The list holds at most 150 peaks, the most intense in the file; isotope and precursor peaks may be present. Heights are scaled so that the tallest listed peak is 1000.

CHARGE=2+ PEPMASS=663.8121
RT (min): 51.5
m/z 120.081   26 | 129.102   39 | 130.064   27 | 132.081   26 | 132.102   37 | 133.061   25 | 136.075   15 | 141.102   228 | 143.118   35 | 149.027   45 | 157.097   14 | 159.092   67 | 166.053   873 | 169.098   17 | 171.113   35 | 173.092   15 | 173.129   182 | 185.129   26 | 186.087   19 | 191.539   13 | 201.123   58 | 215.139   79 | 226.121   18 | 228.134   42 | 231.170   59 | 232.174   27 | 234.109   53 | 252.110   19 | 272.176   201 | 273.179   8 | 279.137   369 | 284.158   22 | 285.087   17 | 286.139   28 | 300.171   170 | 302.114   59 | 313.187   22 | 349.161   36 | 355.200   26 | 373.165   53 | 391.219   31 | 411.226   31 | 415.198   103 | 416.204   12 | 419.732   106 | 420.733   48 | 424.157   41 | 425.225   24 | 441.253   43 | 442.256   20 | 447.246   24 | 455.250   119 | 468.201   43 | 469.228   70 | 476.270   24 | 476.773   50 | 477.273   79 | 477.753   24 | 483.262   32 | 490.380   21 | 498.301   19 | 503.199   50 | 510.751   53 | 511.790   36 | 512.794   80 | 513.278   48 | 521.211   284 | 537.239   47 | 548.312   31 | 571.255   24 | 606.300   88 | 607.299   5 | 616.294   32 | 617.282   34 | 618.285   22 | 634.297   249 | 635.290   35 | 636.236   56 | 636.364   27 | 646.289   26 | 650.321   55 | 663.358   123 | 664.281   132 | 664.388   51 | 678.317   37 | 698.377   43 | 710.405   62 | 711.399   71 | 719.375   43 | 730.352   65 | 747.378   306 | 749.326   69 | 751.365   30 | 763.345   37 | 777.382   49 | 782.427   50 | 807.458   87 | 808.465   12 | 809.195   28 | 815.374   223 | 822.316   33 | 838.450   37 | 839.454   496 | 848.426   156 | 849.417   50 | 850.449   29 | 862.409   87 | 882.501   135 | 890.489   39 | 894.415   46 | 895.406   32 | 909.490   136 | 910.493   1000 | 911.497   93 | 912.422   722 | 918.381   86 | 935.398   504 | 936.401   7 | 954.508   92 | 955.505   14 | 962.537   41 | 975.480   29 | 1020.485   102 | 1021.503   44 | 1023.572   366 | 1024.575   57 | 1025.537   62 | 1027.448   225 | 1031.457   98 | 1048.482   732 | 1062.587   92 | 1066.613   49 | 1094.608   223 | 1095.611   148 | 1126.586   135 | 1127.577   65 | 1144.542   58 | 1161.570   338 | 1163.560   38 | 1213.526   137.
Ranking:
1. IWDPHNGDILM[Oxidation]	high
Mods: oxidation on M11 | Elemental formula: C59H87N15O18S | Precursor mass error: +1.7 ppm | Matched intensity: 45% | Cleavages seen: 9 of 10 | Source protein: WD repeat and SOCS box-containing protein 1 (WSB1, Q9Y6I7) | Protein positions: 282-292 | Neutral mass: 1325.610 Da | Residues the ladder does not order: G7-D8
Peak assignments:
y1 166.053
y2 279.137
y6 678.317
y7 815.374
y8 912.422
y9 1027.448
y10 1213.526
b2 300.171
b3 415.198
b6 763.345
b8 935.398
b8++ 468.201
b9 1048.482
b10 1161.570
y2-CH4SO 215.139
y8-CH4SO 848.426
y8-H2O 894.415
y8-NH3 895.406
b8-NH3 918.381
b9-NH3 1031.457
b10-NH3 1144.542
a2 272.176
a9 1020.485
HN internal 252.110
GDI internal 286.139
WD internal 302.114
PHN internal 349.161
HNGD internal 424.157
PHNGD internal 521.211
PHNGDI internal 634.297
immonium W 159.092
a2 isotope 273.179
b3 isotope 416.204
b8 isotope 936.401

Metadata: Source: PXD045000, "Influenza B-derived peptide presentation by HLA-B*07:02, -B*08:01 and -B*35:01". Sample source (organism): Homo sapiens. The sample: strain: C1R.B*07:02; material: B-lymphoblastoid cells; genotype: transfected with HLA-B*07:02; treatment: uninfected; extract: HLA class I peptides immunopurified with W6/32 antibody; fraction: pool 4. Take into account that no protease digestion was applied to these peptides. Instrument of acquisition: Q Exactive.